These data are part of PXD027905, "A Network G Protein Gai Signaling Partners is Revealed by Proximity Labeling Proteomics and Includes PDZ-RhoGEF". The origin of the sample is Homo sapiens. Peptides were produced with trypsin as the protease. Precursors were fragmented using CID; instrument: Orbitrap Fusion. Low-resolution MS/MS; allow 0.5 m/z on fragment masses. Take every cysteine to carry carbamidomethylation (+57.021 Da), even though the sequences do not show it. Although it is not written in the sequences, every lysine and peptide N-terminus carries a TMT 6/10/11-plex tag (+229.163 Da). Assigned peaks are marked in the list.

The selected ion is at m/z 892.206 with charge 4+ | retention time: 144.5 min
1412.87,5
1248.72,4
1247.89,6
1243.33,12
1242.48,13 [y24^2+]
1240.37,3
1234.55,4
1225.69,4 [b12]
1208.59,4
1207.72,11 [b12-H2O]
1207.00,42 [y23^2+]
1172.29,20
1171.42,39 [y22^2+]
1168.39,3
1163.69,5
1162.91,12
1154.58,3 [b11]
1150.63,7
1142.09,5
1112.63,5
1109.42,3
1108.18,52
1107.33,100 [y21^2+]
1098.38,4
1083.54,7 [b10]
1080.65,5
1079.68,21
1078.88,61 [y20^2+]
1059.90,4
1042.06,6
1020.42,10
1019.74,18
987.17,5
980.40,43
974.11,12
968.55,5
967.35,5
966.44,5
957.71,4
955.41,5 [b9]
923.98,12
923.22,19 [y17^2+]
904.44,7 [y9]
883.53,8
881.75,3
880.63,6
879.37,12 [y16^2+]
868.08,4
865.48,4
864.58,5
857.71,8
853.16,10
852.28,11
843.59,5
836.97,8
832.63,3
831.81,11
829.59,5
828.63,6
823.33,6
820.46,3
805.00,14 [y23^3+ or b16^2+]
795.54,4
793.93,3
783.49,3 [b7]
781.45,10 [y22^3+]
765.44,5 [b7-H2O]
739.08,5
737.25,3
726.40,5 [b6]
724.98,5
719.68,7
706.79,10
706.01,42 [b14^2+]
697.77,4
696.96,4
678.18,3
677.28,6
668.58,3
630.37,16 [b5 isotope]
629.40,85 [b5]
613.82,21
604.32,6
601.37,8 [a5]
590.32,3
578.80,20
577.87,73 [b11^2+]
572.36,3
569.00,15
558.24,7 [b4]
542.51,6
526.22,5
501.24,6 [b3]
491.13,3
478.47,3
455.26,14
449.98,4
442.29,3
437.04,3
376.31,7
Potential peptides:
  AAEGAPGDGQAAQGPTISYPMLLHVAAQIASGMR - 90%
Mods: only the fixed ones
Elemental formula: C151[13C]4H250N43[15N]O48S2
Theoretical neutral mass: 3564.8020 Da
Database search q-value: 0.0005
Organism: Homo sapiens
Residues the ladder does not order: A1-E3, D8-G9, P15-I17, Y19-V25, A26-R34